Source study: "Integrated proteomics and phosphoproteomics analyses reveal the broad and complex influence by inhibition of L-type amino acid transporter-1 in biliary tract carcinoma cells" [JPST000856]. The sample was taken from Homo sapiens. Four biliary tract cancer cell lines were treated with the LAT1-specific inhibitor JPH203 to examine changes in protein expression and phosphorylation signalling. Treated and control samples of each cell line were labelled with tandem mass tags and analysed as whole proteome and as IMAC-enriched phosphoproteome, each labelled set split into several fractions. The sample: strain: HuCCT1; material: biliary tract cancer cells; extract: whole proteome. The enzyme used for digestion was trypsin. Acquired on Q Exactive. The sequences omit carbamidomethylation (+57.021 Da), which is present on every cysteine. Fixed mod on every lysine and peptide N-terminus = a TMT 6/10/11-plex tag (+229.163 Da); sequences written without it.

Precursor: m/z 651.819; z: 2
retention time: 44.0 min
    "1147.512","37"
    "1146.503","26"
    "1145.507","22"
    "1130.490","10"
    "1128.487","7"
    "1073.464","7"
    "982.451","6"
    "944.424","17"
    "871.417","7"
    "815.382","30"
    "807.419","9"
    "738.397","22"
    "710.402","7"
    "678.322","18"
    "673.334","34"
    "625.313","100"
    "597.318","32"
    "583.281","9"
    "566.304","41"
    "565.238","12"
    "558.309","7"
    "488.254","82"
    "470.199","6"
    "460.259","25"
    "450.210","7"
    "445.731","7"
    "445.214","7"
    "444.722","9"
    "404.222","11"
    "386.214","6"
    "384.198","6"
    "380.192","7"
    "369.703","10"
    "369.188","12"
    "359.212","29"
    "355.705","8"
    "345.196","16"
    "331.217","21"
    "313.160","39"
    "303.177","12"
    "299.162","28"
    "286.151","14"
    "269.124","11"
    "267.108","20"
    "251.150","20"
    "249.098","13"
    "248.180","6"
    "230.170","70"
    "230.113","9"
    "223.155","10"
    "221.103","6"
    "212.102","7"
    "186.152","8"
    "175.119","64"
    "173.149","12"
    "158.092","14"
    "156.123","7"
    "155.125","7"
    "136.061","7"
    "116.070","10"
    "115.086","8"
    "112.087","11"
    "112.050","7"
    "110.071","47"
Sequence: no confident match